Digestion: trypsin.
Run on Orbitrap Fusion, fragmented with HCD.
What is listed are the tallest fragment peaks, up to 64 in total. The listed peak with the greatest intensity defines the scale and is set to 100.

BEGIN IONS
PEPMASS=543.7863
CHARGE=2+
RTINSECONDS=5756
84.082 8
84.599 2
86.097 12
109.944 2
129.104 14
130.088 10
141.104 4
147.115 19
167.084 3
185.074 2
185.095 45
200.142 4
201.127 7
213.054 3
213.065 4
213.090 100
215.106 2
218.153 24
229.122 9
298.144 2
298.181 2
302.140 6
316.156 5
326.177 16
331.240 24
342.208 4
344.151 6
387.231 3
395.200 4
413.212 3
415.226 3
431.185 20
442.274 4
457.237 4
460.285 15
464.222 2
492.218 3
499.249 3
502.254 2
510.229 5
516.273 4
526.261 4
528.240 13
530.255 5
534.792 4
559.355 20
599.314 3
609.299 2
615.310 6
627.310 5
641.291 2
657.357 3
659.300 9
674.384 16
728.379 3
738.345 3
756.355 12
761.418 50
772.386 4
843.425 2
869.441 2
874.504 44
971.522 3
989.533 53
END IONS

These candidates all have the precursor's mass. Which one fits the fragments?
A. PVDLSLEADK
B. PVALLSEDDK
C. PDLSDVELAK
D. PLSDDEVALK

Candidate C.

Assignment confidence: confident, 99%
Ion assignments: 84.082 (Imm-K-NH3), 86.097 (Imm-L/I), 129.104 (y1-H2O), 130.088 (y1-NH3), 147.115 (y1), 185.095 (a2), 200.142 (y2-H2O), 201.127 (y2-NH3), 213.090 (b2), 215.106 (int. DV), 218.153 (y2), 229.122 (int. DL), 298.144 (int. DLS-H2O), 298.181 (a3), 302.140 (int. SDV), 316.156 (int. DLS), 326.177 (b3), 331.240 (y3), 342.208 (int. VEL), 344.151 (int. DVE), 395.200 (b4-H2O), 413.212 (b4), 415.226 (int. LSDV), 431.185 (int. DLSD), 442.274 (y4-H2O), 457.237 (int. DVEL), 460.285 (y4), 510.229 (b5-H2O), 528.240 (b5), 534.792 (prec-H2O++), 559.355 (y5), 599.314 (a6), 609.299 (b6-H2O), 627.310 (b6), 657.357 (y6-NH3), 674.384 (y6), 738.345 (b7-H2O), 756.355 (b7), 761.418 (y7), 869.441 (b8), 874.504 (y8), 971.522 (y9-H2O), 989.533 (y9)